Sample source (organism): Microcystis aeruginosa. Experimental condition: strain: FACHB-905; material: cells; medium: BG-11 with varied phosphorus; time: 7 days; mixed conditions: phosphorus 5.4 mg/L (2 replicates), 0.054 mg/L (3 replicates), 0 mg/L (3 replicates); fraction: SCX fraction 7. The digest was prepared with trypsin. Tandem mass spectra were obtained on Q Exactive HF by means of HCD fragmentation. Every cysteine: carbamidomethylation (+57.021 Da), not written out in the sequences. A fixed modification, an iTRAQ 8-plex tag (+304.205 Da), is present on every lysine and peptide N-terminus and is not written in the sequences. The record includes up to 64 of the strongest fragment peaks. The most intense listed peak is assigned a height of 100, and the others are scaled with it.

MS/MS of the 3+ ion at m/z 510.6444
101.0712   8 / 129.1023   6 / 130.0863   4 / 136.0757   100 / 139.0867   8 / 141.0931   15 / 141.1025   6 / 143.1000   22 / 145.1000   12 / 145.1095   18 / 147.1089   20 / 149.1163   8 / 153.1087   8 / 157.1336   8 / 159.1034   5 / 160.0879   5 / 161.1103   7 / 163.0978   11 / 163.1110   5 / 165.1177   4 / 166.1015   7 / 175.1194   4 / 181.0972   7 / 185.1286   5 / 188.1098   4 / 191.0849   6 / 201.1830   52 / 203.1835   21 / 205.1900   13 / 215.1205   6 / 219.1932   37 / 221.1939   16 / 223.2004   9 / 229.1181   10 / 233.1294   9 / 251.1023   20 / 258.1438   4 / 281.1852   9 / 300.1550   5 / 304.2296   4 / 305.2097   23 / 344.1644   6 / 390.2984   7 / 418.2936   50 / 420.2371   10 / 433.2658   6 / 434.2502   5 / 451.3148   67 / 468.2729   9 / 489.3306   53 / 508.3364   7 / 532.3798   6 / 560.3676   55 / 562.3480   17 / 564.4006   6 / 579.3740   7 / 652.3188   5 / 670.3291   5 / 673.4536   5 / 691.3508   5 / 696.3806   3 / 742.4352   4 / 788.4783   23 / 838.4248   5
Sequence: LAAIDYQK
How sure: good
PTMs: only the fixed ones | Monoisotopic mass: 1528.9075 Da | Precursor mass error: +2.6 ppm | Intensity explained: 49% | Backbone bonds with an ion: 7 of 7 | Protein's organism: Microcystis aeruginosa | Neutral mass: 1528.911 Da | Residues the ladder does not order: none
Identified fragments:
101.0712   8 <imm Q> / 129.1023   6 <none> / 130.0863   4 <none> / 136.0757   100 <imm Y> / 139.0867   8 <none> / 141.0931   15 <none> / 141.1025   6 <none> / 143.1000   22 <none> / 145.1000   12 <none> / 145.1095   18 <none> / 147.1089   20 <none> / 149.1163   8 <none> / 153.1087   8 <none> / 157.1336   8 <int(AI-CO)> / 159.1034   5 <none> / 160.0879   5 <none> / 161.1103   7 <none> / 163.0978   11 <none> / 163.1110   5 <none> / 165.1177   4 <none> / 166.1015   7 <none> / 175.1194   4 <none> / 181.0972   7 <none> / 185.1286   5 <int(AI)> / 188.1098   4 <none> / 191.0849   6 <none> / 201.1830   52 <none> / 203.1835   21 <none> / 205.1900   13 <none> / 215.1205   6 <none> / 219.1932   37 <none> / 221.1939   16 <none> / 223.2004   9 <none> / 229.1181   10 <int(ID)> / 233.1294   9 <none> / 251.1023   20 <none> / 258.1438   4 <none> / 281.1852   9 <none> / 300.1550   5 <int(AID)> / 304.2296   4 <none> / 305.2097   23 <intact tag> / 344.1644   6 <none> / 390.2984   7 <a1+> / 418.2936   50 <b1+> / 420.2371   10 <none> / 433.2658   6 <none> / 434.2502   5 <none> / 451.3148   67 <y1+> / 468.2729   9 <none> / 489.3306   53 <b2+> / 508.3364   7 <none> / 532.3798   6 <none> / 560.3676   55 <b3+> / 562.3480   17 <y2-NH3+> / 564.4006   6 <none> / 579.3740   7 <y2+> / 652.3188   5 <none> / 670.3291   5 <none> / 673.4536   5 <b4+> / 691.3508   5 <none> / 696.3806   3 <none> / 742.4352   4 <y3+> / 788.4783   23 <b5+> / 838.4248   5 <none>